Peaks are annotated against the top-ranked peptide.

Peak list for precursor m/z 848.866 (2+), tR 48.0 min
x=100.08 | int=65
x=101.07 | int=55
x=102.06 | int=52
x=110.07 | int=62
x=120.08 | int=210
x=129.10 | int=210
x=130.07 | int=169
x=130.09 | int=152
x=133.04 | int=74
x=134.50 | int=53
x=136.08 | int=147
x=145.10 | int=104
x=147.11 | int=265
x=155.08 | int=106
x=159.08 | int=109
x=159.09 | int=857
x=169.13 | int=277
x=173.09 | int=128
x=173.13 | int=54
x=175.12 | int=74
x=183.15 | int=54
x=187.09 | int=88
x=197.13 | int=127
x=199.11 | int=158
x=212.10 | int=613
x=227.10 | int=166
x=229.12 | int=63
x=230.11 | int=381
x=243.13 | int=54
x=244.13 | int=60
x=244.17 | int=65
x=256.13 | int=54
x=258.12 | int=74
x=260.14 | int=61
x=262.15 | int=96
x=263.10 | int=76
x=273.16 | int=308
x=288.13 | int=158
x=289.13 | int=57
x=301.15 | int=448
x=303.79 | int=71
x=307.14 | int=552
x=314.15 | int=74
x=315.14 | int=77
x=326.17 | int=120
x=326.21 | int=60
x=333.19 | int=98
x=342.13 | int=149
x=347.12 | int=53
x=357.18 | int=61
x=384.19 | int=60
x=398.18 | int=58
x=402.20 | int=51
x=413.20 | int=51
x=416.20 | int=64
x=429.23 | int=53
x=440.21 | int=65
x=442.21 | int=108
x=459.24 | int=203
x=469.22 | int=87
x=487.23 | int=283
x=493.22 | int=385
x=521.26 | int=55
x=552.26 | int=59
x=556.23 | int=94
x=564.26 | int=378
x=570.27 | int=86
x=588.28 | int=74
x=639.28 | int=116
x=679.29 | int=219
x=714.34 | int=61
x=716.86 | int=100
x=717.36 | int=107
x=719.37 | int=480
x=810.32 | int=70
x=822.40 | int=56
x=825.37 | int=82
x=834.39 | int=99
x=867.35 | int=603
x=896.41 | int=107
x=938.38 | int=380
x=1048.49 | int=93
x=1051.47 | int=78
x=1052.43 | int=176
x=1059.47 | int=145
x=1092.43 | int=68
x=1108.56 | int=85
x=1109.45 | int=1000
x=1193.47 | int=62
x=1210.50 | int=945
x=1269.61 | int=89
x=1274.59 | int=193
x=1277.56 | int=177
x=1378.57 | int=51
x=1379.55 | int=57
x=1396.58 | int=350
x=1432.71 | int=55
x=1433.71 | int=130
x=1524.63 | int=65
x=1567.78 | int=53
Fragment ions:
147.11	y1
867.35	y7
938.38	y8
1052.43	y9
1109.45	y10
1210.50	y11
1396.58	y12
1524.63	y14
173.09	b2
230.11	b3
301.15	b4
487.23	b5
588.28	b6
129.10	y1-H2O
130.09	y1-NH3
1092.43	y10-NH3
1193.47	y11-NH3
1378.57	y12-H2O
1379.55	y12-NH3
155.08	b2-H2O
212.10	b3-H2O
469.22	b5-H2O
570.27	b6-H2O
145.10	a2
273.16	a4
459.24	a5
159.08	TG internal
258.12	AW internal
260.14	WT-CO internal
288.13	WT internal
315.14	GAW internal
416.20	TGAW internal
159.09	imm. W
Putative peptide: ATGAWTGNANMDAWCK [near certain, 98%]
Formula: C72H105N21O23S2
Calculated monoisotopic mass: 1695.7134 Da
Backbone bonds with an ion: 9 of 15
Protein match: Acidic mammalian chitinase-like (LOC116305530, A0A6P8IZG9)
Location: 726-741
Precursor neutral mass: 1695.717 Da
Stretches of unproven order: A1-T2, N10-C15

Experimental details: Taxon: Actinia fragacea. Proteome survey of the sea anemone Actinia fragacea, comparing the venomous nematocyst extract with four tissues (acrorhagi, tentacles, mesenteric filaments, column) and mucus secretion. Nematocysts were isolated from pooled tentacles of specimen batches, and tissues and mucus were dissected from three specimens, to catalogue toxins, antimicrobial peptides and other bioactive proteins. Experimental condition: extract: SDT buffer protein extract, trypsin digest. Digested with trypsin. Data were collected with HCD fragmentation on Q Exactive HF.